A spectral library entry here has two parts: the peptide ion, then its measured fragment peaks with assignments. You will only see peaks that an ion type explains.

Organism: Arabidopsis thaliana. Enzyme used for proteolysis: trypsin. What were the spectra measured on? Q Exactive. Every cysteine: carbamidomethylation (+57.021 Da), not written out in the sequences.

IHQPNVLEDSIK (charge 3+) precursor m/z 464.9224
129.103	78 "y_1-H2O"
130.087	31 "y_1-NH3"
147.113	57 "y_1"
251.152	53 "b_2"
260.197	16 "y_2"
295.658	17 "b_5(2+)"
314.100	19 "int(EDS-H2O)"
332.111	14 "int(EDS)"
340.163	9 "int(QPN)"
347.231	21 "y_3"
379.210	89 "b_3"
445.193	8 "int(LEDS)"
462.258	31 "y_4"
573.281	29 "b_5-NH3"
590.305	38 "b_5"
591.302	100 "y_5"
689.374	28 "b_6"
704.386	64 "y_6"
803.449	9 "y_7"
How sure: almost certain

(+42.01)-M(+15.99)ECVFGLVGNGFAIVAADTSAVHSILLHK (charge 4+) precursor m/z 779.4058
120.082	100 "imm F"
129.103	48 "y_1-H2O"
147.114	28 "y_1"
190.054	80 "b_1"
242.151	15 "int(VAA)"
284.171	14 "y_2"
319.098	21 "b_2"
479.131	23 "b_3"
578.196	24 "b_4"
696.391	25 "y_13(2+)"
725.264	15 "b_5"
731.909	35 "y_14(2+)"
781.443	51 "y_15(2+)"
837.987	21 "y_16(2+)"
847.528	29 "y_7"
873.503	24 "y_17(2+)"
1320.728	16 "y_12"
1391.794	20 "y_13"
1462.805	28 "y_14"
How sure: almost certain

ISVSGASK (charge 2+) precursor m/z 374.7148
129.103	24 "y_1-H2O"
130.087	14 "y_1-NH3"
145.061	3 "int(SG)"
147.113	20 "y_1"
159.076	3 "int(AS)"
159.114	5 "int(SV-CO)"
173.129	44 "a_2"
183.114	5 "b_2-H2O"
187.109	6 "int(SV)"
201.124	30 "b_2"
216.098	4 "int(SGA)"
216.135	12 "y_2-H2O"
226.120	4 "int(VSG-H2O)"
234.146	48 "y_2"
244.130	4 "int(VSG)"
303.132	5 "int(SGAS)"
305.184	11 "y_3"
331.163	3 "int(SVSG)"
362.205	16 "y_4"
449.238	60 "y_5"
548.306	46 "y_6"
617.328	13 "y_7-H2O"
635.340	100 "y_7"
How sure: almost certain

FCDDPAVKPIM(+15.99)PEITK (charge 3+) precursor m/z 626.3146
120.082	100 "imm F"
129.103	37 "y_1-H2O"
130.087	7 "y_1-NH3"
133.044	3 "imm C(cam)"
141.103	3 "int(PA-CO)"
147.114	11 "y_1"
169.098	16 "int(PA)"
213.088	2 "int(DP)"
227.104	3 "int(PE)"
228.171	8 "int(VK)"
248.163	13 "y_2"
268.166	11 "int(PAV)"
276.067	7 "int(CD)"
280.114	5 "a_2"
284.125	5 "int(DPA)"
308.107	14 "b_2"
328.115	2 "int(DDP)"
358.179	3 "int(PIM(+15.99))"
391.094	10 "int(CDD)"
396.262	5 "int(PAVK)"
399.153	10 "int(DDPA)"
472.760	5 "y_8(2+)"
536.809	3 "y_9(2+)"
538.163	6 "b_4"
587.341	13 "y_5"
620.312	5 "precursor-H2O(3+)"
638.392	12 "y_12-CH4SO(2+)"
670.388	25 "y_12(2+)"
716.362	5 "y_6-H2O"
734.377	3 "y_6"
785.409	5 "y_14(2+)"
833.432	3 "y_15-CH4SO(2+)"
833.933	5 "y_15-CH4SO(2+) M+1"
865.433	6 "y_15(2+)"
880.516	23 "y_8-CH4SO"
944.519	24 "y_8"
1008.609	6 "y_9-CH4SO"
1072.602	9 "y_9"
How sure: almost certain